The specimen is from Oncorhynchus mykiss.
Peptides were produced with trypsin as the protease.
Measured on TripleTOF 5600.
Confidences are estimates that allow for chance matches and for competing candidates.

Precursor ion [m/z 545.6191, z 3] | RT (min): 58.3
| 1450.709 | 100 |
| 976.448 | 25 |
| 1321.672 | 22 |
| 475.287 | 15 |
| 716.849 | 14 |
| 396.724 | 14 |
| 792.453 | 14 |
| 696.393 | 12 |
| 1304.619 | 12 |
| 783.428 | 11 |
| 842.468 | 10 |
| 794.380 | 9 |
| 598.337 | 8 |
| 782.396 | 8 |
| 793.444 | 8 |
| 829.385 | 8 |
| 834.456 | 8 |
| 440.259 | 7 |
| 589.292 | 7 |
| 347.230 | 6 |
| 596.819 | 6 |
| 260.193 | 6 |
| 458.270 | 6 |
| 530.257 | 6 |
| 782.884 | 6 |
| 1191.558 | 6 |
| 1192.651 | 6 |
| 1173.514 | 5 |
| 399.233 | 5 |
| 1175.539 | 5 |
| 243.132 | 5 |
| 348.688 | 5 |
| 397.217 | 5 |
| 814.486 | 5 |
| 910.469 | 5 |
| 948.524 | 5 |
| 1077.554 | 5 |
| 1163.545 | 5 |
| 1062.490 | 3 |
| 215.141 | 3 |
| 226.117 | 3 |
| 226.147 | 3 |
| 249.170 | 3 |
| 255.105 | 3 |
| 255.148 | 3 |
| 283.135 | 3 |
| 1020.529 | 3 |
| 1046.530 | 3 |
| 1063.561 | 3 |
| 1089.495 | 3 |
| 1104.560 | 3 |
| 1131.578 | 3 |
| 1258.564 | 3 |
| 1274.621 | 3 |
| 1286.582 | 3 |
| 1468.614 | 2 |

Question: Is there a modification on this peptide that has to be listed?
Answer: No, there is none to report.

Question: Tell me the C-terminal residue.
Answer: K = lysine.

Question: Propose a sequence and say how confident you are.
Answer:
1. ALEEELRGFDQSLK, probability 0.99

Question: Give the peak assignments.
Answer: {"243.132": "internal LE", "260.193": "y2", "347.230": "y3", "399.233": "internal ELR", "458.270": "y4-NH3", "475.287": "y4", "596.819": "y10^2+", "716.849": "y12-H2O^2+", "782.396": "y13^2+", "1192.651": "y10", "1321.672": "y11", "1450.709": "y12"}

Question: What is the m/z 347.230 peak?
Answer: Peak m/z 347.230 -> y3: the last 3 residues (SLK), charge 1+.